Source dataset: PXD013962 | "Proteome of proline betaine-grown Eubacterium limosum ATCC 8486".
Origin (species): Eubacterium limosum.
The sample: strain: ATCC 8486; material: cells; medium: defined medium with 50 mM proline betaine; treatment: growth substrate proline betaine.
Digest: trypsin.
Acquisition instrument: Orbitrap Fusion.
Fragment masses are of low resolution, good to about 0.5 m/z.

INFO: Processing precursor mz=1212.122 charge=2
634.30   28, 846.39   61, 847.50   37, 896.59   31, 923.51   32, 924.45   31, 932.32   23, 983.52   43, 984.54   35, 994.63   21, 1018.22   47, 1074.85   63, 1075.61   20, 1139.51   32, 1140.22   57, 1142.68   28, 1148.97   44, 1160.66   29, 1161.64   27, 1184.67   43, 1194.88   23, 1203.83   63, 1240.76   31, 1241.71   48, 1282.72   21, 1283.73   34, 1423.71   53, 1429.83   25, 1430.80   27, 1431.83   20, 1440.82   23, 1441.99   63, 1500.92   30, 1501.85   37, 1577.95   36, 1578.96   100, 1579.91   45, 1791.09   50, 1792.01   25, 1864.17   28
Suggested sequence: YLLGNPHQAFVSIHPDSSLAEK
Match confidence: probable
Modifications: none
Calculated monoisotopic mass: 2422.2281 Da
Explained intensity: 29%
Cleavages seen: 8 of 21
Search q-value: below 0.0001
Neutral mass: 2422.229 Da
Matched peaks:
634.30   28 y6, 846.39   61 y8, 847.50   37 y8 iso1, 896.59   31 unknown, 923.51   32 b8, 924.45   31 unknown, 932.32   23 y17(2+), 983.52   43 y9, 984.54   35 unknown, 994.63   21 b9, 1018.22   47 unknown, 1074.85   63 unknown, 1075.61   20 unknown, 1139.51   32 unknown, 1140.22   57 unknown, 1142.68   28 unknown, 1148.97   44 unknown, 1160.66   29 unknown, 1161.64   27 unknown, 1184.67   43 unknown, 1194.88   23 unknown, 1203.83   63 unknown, 1240.76   31 b11, 1241.71   48 unknown, 1282.72   21 y12, 1283.73   34 unknown, 1423.71   53 unknown, 1429.83   25 y13, 1430.80   27 y13 iso1, 1431.83   20 unknown, 1440.82   23 b13, 1441.99   63 unknown, 1500.92   30 y14, 1501.85   37 unknown, 1577.95   36 b14, 1578.96   100 unknown, 1579.91   45 unknown, 1791.09   50 unknown, 1792.01   25 unknown, 1864.17   28 unknown